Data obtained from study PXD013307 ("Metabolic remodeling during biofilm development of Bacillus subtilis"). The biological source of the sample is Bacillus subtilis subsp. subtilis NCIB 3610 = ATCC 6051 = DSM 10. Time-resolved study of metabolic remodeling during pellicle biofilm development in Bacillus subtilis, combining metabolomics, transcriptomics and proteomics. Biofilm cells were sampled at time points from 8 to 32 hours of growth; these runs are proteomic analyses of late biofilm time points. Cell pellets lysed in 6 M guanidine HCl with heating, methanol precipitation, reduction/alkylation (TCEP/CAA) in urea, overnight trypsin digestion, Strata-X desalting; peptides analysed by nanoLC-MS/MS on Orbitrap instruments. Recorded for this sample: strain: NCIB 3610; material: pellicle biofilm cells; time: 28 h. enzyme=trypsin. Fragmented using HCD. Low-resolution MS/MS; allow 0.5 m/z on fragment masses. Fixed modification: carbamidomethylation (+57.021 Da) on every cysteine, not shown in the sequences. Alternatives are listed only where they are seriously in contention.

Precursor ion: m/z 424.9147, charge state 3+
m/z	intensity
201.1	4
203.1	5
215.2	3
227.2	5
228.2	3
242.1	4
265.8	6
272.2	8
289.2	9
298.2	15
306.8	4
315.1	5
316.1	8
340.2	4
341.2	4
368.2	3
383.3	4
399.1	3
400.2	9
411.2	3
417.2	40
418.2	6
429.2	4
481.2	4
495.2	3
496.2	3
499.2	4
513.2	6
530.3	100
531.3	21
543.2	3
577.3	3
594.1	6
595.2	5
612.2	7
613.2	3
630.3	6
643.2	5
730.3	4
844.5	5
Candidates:
  TTLLNSILQNR, probability 0.99
Modified residues: none | Elemental formula: C54H97N17O18 | Bonds covered: 8 of 10 | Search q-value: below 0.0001 | From protein: Zinc chaperone YciC (yciC, P94400) | Precursor neutral mass: 1271.722 Da
Annotation: 203.1 (b2) | 289.2 (y2) | 298.2 (b3-H2O) | 316.1 (b3) | 400.2 (y3-NH3) | 411.2 (b4-H2O) | 417.2 (y3) | 418.2 (y3 13C) | 429.2 (b4) | 530.3 (y4) | 531.3 (y4 13C) | 543.2 (b5) | 630.3 (b6) | 643.2 (y5) | 730.3 (y6) | 844.5 (y7)